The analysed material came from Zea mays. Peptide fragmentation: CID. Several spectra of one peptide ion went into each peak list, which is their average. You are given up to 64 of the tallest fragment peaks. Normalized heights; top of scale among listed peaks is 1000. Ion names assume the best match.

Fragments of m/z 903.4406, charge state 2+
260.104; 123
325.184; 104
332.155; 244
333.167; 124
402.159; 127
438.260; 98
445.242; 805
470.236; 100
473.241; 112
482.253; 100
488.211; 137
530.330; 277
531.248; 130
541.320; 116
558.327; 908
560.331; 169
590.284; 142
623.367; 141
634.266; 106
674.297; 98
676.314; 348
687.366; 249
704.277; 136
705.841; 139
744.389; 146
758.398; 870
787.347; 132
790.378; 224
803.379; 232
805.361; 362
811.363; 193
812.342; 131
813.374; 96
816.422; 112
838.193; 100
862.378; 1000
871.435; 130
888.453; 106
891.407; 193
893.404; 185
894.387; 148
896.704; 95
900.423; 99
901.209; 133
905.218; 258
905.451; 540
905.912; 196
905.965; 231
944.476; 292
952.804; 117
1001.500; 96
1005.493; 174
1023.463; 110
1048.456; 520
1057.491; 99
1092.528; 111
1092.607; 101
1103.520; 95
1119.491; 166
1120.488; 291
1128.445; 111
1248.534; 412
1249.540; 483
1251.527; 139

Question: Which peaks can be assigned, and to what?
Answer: y(6) 676.314; y(7) 805.361; y(8) 862.378; y(9) 1048.456; y(10) 1119.491; y(11) 1248.534; y(14) 2+ 811.363; b(3) 332.155; b(4) 445.242; b(5) 558.327; b(6) 687.366; b(7) 758.398; b(8) 944.476; b(9) 1001.500; y(7)-H2O 787.347; b(6)-CH4SO 623.367; a(5) 530.330; precursor-CH4SO 2+ 871.435; y(11) 13C 1249.540

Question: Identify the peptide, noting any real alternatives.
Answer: {"ALM[+15.9949]LIEAWGESGDELR": "near certain, 99%"}

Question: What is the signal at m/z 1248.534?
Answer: Ion: y(11). m/z: 1248.534. Corresponds to the last 11 residues (EAWGESGDELR), charge 1+.

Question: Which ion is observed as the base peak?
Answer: Identity of m/z 862.378: y(8) - the last 8 residues (GESGDELR), charge 1+.

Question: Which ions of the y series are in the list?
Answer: y6, y7, y8, y9, y10, y11 and y14.

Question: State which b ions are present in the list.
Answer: b3, b4, b5, b6, b7, b8 and b9.